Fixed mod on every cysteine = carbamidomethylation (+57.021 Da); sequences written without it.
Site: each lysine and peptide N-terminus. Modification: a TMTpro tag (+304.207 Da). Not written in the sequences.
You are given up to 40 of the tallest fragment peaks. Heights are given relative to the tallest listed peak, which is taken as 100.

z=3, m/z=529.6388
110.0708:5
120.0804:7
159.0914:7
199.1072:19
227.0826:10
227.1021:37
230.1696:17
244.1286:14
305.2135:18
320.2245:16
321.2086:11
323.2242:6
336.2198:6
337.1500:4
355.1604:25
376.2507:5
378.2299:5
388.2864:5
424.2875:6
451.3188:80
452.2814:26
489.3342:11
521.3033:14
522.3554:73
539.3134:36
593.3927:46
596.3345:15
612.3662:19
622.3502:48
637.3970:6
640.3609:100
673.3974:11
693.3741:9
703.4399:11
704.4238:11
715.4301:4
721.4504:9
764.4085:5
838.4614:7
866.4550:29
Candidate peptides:
1. FSTPEQAAK (confidence 0.99)
Modifications: only the fixed ones | Matched intensity: 79% | Backbone bonds with an ion: 7 of 8 | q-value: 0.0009 | Measured neutral mass: 1585.895 Da
Assignments: immonium F (120.08) | TP internal (199.11) | PE internal (227.10) | whole tag (305.21) | PEQ-H2O internal (337.15) | PEQ internal (355.16) | a1 (424.29) | y1 (451.32) | b1 (452.28) | b2-H2O (521.30) | y2 (522.36) | b2 (539.31) | y3 (593.39) | a3 (612.37) | b3-H2O (622.35) | b3 (640.36) | y4-H2O (703.44) | y4-NH3 (704.42) | y4 (721.45) | a5 (838.46) | b5 (866.46)

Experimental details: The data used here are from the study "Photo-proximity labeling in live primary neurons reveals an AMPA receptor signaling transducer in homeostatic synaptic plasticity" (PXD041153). Sample species: Rattus norvegicus. Photo-proximity labeling with antibody-conjugated flavin photocatalysts was used in live primary rat neurons to biotinylate and recover proteins near the GluA1 subunit of AMPA receptors. Enriched proteins were quantified by TMT multiplexed proteomics to find interactors, leading to a calcium sensor involved in homeostatic plasticity. Sample details: material: primary neurons. Protein digestion was performed with trypsin. Instrument | Orbitrap Exploris 480. These are deconvoluted peaks, so an ion of higher charge, the precursor included, can appear at its 1+ m/z.